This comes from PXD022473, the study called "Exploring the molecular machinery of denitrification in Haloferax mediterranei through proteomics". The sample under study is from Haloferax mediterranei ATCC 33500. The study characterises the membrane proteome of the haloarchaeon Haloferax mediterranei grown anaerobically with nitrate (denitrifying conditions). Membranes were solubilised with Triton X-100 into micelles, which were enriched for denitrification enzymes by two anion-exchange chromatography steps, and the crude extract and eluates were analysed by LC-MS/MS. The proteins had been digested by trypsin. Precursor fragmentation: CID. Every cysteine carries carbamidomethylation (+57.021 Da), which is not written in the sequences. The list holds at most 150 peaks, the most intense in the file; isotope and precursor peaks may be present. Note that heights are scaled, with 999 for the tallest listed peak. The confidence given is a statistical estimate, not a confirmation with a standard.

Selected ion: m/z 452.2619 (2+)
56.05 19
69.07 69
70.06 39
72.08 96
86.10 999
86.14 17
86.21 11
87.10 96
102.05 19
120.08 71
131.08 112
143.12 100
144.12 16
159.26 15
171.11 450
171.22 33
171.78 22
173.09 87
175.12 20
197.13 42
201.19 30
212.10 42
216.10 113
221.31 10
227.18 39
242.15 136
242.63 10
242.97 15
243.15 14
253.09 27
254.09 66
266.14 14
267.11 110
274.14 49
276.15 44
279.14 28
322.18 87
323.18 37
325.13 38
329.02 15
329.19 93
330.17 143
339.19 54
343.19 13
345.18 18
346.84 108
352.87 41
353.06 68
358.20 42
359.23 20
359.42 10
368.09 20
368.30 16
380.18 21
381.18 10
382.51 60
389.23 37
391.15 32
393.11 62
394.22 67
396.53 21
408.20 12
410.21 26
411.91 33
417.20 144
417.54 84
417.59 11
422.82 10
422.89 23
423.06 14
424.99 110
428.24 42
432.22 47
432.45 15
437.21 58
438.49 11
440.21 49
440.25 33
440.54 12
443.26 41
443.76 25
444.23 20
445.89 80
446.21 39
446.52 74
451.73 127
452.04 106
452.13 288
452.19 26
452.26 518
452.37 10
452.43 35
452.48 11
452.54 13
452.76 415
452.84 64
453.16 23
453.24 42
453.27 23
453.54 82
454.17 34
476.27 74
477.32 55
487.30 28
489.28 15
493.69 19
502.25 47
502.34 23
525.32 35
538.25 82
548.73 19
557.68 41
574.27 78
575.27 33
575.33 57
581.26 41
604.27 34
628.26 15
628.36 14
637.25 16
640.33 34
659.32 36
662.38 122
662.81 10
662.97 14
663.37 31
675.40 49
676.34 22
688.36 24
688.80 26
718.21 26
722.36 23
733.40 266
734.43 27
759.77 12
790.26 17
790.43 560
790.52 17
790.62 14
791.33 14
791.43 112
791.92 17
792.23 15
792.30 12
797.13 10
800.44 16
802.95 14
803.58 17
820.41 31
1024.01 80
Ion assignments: y2 (276.15), y3 (389.23), y4 (476.27), y5 (575.33), y6 (662.38), y7 (733.40), y8 (790.43), b2 (171.11), b3 (242.15), b5 (428.24), b7 (628.36), y7-H2O++ (358.20), a2 (143.12), precursor-H2O++ (443.26), precursor++ (452.26), internal GAS (216.10), imm V (72.08), imm L/I (86.10), b3 isotope (243.15), precursor-H2O++ isotope (443.76)
Suggested sequence: LGASVSIEK
Match confidence: 99%
PTMs: none
Chemical formula: C39H70N10O14
Mass error: +2.2 ppm
Share of listed intensity explained: 40%
Observed mass: 902.509 Da